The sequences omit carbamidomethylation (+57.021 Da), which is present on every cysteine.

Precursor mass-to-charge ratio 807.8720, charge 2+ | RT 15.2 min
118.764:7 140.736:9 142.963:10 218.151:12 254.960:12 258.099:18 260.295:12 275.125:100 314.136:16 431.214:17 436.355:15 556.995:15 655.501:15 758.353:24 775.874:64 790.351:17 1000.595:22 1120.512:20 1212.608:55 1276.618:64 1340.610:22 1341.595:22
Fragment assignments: 1340.610 (y12); 275.125 (b2); 431.214 (b4); 1276.618 (y12-64); 314.136 (b3-18); 775.874 (p-64^2)
ID: HHGVIETSLDM[Oxidation]GM[Oxidation]R, probability 60%; or none of these, probability 40%
Neutral mass: 1613.729 Da

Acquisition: The sample: organism: Helicobacter pylori. Proteolysis: trypsin.